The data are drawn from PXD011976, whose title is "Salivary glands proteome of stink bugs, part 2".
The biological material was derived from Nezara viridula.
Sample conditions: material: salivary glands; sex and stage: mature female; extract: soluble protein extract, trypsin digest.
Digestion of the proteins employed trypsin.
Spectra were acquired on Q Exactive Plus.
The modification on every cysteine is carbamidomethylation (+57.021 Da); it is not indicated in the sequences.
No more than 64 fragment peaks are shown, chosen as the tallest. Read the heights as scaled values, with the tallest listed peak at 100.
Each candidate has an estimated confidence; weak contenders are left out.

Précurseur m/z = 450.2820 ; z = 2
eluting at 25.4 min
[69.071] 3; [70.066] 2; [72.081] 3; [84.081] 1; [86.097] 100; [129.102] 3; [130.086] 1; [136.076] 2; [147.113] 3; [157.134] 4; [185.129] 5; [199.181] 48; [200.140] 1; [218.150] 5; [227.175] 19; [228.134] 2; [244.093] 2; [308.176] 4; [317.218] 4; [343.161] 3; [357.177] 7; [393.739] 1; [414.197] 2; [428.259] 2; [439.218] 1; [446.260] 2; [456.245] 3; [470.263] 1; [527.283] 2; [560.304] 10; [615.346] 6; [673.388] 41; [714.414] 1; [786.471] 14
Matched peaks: y(1) +K 147.113; y(2) +A 218.150; y(3) +V 317.218; y(4) +E 446.260; y(5) +N 560.304; y(6) +L 673.388; y(7) +L 786.471; y(7)(2+) 393.739; b(2) +IL 227.175; y(1)-H2O 129.102; y(1)-NH3 130.086; y(2)-H2O 200.140; a(2) 199.181; int(LN) 228.134; int(NE) 244.093; int(NEV) 343.161; int(LNE) 357.177; int(NEVA) 414.197; int(LNEV) 456.245; int(LLNE) 470.263; imm. V 72.081; imm. K-NH3 84.081; imm. L/I 86.097
Best candidate: ILLNEVAK
Estimated confidence: 99%
Formula: C41H74N10O12; Calculated mass: 898.5488 Da; Intensity explained: 90%; Bonds covered: 7 of 7; Taxon: Nezara viridula; Precursor neutral mass: 898.549 Da; Residues the ladder does not order: none